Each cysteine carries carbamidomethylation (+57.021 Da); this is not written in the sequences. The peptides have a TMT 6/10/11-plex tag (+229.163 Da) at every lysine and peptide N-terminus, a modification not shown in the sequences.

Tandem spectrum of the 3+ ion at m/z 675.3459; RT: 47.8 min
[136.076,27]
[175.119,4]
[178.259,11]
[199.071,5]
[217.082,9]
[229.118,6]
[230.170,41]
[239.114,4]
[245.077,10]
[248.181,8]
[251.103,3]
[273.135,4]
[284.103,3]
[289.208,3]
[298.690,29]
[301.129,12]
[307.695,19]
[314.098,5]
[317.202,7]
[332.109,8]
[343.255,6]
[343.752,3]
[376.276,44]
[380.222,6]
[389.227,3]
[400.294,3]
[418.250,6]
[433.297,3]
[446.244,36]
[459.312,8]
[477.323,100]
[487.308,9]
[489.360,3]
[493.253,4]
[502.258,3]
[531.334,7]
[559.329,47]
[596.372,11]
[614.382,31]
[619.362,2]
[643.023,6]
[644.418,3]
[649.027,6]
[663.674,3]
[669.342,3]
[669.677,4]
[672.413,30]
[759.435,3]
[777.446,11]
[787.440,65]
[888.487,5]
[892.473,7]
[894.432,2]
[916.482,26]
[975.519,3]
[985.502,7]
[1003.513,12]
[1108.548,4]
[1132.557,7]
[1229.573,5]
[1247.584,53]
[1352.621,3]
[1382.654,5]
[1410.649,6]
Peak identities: imm. Y at 136.076, internal ES-H2O at 199.071, internal ES at 217.082, internal LD at 229.118, whole tag at 230.170, internal HT at 239.114, internal DE at 245.077, internal YH-CO at 273.135, a1 at 289.208, y3-H2O 2+ at 298.690, internal YH at 301.129, y3 2+ at 307.695, internal DES-H2O at 314.098, b1 at 317.202, internal DES at 332.109, y1 at 376.276, y4-H2O 2+ at 380.222, y4 2+ at 389.227, a2 at 418.250, b2 at 446.244, y2-H2O at 459.312, y2 at 477.323, y6-H2O 2+ at 502.258, a3 at 531.334, b3 at 559.329, y3-H2O at 596.372, y3 at 614.382, a4 at 644.418, precursor-H2O 3+ at 669.342, precursor-H2O 3+ 13C at 669.677, b4 at 672.413, y4-H2O at 759.435, y4 at 777.446, b5 at 787.440, a6 at 888.487, y5 at 892.473, b6 at 916.482, a7 at 975.519, b7-H2O at 985.502, b7 at 1003.513, y7 at 1108.548, b8 at 1132.557, b9-H2O at 1229.573, b9 at 1247.584, y9 at 1352.621, a10 at 1382.654, b10 at 1410.649
Interpretation: SEILDESEDYHTK
Confidence in the match: 99%
Modified residues: only the fixed ones | Explained intensity: 90% | Observed mass: 2023.016 Da

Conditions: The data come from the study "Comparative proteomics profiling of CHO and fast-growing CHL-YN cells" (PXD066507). The sample was sourced from Cricetulus griseus. Experimental condition: tmt channels: CHO-K1-IgG cells, CHL-YN-IgG cells, lung tissue (triplicates); fraction: 23. Enzyme used for proteolysis: trypsin. Tandem mass spectra were obtained on Orbitrap Fusion Lumos by means of HCD fragmentation.